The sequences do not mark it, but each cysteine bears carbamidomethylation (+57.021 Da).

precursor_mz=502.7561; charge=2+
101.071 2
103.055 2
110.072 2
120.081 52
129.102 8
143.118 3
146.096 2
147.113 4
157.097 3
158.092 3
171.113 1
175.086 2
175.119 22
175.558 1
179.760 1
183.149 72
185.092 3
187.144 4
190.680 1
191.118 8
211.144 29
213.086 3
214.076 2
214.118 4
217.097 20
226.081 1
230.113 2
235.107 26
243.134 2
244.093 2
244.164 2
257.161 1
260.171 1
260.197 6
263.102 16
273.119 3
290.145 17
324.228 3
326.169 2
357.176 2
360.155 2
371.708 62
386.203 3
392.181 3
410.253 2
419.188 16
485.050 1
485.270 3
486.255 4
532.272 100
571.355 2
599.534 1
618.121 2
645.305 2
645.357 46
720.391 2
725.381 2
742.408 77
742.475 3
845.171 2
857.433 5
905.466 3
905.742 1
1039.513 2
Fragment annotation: 175.119 y1 +R, 290.145 y2 +D, 419.188 y3 +E, 532.272 y4 +I, 645.357 y5 +I, 742.408 y6 +P, 371.708 y6 2+, 857.433 y7 +D, 263.102 b2 +FD, 360.155 b3 +P, 158.092 y1-NH3, 273.119 y2-NH3, 725.381 y6-NH3, 235.107 a2, 183.149 internal PI-CO, 185.092 internal DP-CO, 211.144 internal PI, 213.086 internal DP, 243.134 internal IE, 324.228 internal PII, 326.169 internal DPI, 120.081 Imm-F
Peptide call: FDPIIEDR
Certainty: 0.99
Mods: none
Elemental formula: C45H69N11O15
Explained intensity: 82%
Backbone bonds with an ion: 7 of 7
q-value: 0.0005
Protein: Creatine kinase B-type (CKB, P12277)
Neutral mass: 1003.498 Da
Order not fixed by the main ion series: none

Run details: Sample source (organism): Homo sapiens. Recorded for this sample: material: brain; extract: sarkosyl-insoluble fraction; clinical group: Parkinson's disease; method: label-free LC-MS/MS, Q Exactive Plus. Enzyme: trypsin. Fragmentation mode: HCD.